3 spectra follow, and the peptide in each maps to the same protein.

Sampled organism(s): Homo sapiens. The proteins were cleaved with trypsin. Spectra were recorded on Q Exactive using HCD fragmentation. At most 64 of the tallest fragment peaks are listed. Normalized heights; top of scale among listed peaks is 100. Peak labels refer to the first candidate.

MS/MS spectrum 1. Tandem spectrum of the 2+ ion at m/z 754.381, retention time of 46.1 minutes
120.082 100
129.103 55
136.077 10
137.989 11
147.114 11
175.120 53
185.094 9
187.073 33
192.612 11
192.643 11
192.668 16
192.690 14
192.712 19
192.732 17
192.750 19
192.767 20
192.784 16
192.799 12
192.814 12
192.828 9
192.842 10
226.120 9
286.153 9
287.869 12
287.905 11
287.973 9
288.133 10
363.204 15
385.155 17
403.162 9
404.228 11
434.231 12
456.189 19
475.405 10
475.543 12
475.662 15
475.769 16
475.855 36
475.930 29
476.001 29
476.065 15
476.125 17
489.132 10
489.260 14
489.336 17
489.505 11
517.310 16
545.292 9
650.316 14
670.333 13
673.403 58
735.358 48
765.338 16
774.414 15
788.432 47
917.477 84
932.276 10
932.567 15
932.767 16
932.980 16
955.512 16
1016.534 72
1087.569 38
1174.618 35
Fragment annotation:
175.120 → y1+
404.228 → y3+
517.310 → y4+
673.403 → y6+
788.432 → y7+
917.477 → y8+
1016.534 → y9+
1087.569 → y10+
1174.618 → y11+
187.073 → b2+
286.153 → y2-NH3+
403.162 → b4-H2O+
120.082 → F immonium
Suggested sequence: EGFSAVEDGVLTQR
Certainty: 99%

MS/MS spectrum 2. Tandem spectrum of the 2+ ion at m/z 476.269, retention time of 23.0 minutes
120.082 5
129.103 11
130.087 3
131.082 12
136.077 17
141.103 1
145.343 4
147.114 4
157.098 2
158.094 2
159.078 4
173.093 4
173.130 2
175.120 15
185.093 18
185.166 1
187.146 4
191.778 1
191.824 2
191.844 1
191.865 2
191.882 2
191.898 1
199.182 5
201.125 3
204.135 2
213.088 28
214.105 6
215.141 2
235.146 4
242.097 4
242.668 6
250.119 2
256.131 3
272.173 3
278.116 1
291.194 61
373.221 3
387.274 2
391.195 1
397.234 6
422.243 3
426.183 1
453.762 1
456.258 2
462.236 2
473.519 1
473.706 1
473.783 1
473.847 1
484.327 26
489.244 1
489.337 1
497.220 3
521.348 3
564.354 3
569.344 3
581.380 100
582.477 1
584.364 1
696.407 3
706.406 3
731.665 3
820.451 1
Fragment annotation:
175.120 → y1+
387.274 → y3+
484.327 → y4+
242.668 → y4++
581.380 → y5+
291.194 → y5++
696.407 → y6+
397.234 → y7++
159.078 → b2+
256.131 → b3+
158.094 → y1-NH3+
564.354 → y5-NH3+
131.082 → a2+
185.093 → PD-CO internal
213.088 → PD internal
Suggested sequence: SAPDPPVLR
Certainty: 99%

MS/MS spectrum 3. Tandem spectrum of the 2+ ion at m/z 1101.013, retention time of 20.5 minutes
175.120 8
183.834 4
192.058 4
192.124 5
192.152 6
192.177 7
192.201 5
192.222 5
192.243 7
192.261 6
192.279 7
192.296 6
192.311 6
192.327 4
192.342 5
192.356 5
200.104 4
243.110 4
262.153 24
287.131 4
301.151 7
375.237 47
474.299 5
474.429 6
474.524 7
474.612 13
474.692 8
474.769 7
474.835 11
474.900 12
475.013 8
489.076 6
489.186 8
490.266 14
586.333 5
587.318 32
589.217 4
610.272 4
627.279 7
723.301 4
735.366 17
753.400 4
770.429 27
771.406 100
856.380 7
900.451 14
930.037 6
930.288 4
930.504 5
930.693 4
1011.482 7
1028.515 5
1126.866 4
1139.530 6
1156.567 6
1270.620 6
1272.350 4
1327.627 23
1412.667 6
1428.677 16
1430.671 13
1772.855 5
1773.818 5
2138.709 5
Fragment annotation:
175.120 → y1+
262.153 → y2+
375.237 → y3+
490.266 → y4+
587.318 → y5+
771.406 → y7+
900.451 → y8+
1028.515 → y9+
1156.567 → y10+
1270.620 → y11+
1327.627 → y12+
1428.677 → y13+
753.400 → y7-H2O+
1011.482 → y9-NH3+
1139.530 → y10-NH3+
627.279 → b6-H2O+
856.380 → b8-H2O+
200.104 → AQ internal
243.110 → QN internal
301.151 → TAQ internal
Suggested sequence: ETAQNTQTGNQQEPSPN[+0.9840]LSR
Certainty: 98%

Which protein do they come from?
Structure-specific endonuclease subunit SLX4 (SLX4, Q8IY92).